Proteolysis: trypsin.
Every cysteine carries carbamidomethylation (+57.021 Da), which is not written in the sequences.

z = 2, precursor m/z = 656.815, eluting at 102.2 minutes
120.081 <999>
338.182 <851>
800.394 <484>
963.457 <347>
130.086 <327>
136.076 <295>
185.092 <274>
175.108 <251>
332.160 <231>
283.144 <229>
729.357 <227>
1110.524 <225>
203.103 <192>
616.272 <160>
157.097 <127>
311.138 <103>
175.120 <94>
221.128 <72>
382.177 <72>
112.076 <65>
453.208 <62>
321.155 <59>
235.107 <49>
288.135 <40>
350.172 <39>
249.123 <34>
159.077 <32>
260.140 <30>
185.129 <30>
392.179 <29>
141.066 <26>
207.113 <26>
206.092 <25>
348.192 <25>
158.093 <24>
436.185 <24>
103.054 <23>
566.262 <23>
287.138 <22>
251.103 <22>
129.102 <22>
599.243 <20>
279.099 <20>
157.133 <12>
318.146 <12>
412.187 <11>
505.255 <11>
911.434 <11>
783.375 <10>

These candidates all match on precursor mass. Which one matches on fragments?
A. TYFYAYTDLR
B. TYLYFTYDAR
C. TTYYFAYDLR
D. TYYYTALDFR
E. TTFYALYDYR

Candidate E: TTFYALYDYR.

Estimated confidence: almost certain, 99%
Annotated peaks: imm. F at 120.08; y2 at 338.18; y6 at 800.39; y7 at 963.46; imm. Y at 136.08; b2-H2O at 185.09; a2 at 175.11; b3-H2O at 332.16; int(FY-CO) at 283.14; y5 at 729.36; y8 at 1110.52; b2 at 203.10; y4 at 616.27; int(FY) at 311.14; y1 at 175.12; int(TF-CO) at 221.13; int(FYA) at 382.18; y3 at 453.21; y2-NH3 at 321.16; int(YA) at 235.11; b3 at 350.17; int(TF) at 249.12; int(AL) at 185.13; int(LYD) at 392.18; int(YA-CO) at 207.11; int(YAL) at 348.19; y1-NH3 at 158.09; y3-NH3 at 436.19; b5-H2O at 566.26; int(YD-CO) at 251.10; y4-NH3 at 599.24; int(YD) at 279.10; int(AL-CO) at 157.13; int(TFY) at 412.19